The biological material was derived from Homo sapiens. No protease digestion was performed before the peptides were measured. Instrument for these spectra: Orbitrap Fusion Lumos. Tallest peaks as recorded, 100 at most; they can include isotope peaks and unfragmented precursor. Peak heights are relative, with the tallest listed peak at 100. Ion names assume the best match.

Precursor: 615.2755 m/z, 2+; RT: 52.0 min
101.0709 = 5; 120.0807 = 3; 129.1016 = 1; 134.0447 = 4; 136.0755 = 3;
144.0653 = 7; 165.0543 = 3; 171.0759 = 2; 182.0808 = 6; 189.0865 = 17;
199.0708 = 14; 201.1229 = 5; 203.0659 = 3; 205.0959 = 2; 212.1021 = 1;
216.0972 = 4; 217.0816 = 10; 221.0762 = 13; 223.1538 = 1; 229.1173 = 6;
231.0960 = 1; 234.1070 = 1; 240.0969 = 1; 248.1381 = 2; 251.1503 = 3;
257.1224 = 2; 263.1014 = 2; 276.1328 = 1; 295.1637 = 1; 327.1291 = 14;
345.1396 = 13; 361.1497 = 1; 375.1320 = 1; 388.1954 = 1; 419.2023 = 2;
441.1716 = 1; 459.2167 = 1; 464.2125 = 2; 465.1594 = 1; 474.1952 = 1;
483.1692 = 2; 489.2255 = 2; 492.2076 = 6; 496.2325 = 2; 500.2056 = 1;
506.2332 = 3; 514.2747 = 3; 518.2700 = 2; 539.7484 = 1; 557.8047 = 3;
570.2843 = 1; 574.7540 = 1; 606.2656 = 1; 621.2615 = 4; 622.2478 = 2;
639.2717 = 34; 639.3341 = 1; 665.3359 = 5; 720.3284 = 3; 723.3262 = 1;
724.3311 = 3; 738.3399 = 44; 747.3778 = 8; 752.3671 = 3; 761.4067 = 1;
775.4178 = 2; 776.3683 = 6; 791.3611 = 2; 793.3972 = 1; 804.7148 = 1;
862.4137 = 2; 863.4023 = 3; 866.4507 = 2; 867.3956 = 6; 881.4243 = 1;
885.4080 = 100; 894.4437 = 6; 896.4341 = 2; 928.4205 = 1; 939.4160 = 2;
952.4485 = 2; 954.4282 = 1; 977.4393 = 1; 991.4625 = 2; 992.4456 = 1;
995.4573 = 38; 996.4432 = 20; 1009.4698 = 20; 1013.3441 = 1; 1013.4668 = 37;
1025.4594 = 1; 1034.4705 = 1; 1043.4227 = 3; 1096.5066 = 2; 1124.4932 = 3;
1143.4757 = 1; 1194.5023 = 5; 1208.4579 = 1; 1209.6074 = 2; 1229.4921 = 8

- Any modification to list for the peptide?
  No, none to report.

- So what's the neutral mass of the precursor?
  That works out to 1228.536 Da: (m/z − 1.00728) × 2.

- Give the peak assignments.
  134.04 (y1) | 221.08 (y2) | 483.17 (y4) | 639.27 (y5) | 738.34 (y6) | 885.41 (y7) | 1013.47 (y8) | 217.08 (b2) | 345.14 (b3) | 492.21 (b4) | 747.38 (b6) | 894.44 (b7) | 1009.47 (b8) | 1096.51 (b9) | 203.07 (y2-H2O) | 465.16 (y4-H2O) | 621.26 (y5-H2O) | 622.25 (y5-NH3) | 720.33 (y6-H2O) | 867.40 (y7-H2O) | 995.46 (y8-H2O) | 996.44 (y8-NH3) | 199.07 (b2-H2O) | 327.13 (b3-H2O) | 474.20 (b4-H2O) | 991.46 (b8-H2O) | 992.45 (b8-NH3) | 496.23 (b8-H2O++) | 539.75 (b9-H2O++) | 189.09 (a2) | 464.21 (a4) | 866.45 (a7) | 606.27 (precursor-H2O++) | 248.14 (internal QF-CO) | 263.10 (internal FD) | 276.13 (internal QF) | 419.20 (internal RFD) | 506.23 (internal RFDS) | 518.27 (internal VRFD) | 101.07 (immonium Q) | 120.08 (immonium F)

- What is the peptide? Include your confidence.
  DTQFVRFDSD, probability 0.99

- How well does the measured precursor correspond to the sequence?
  Theory gives m/z 615.2753; the error is then +0.3 ppm.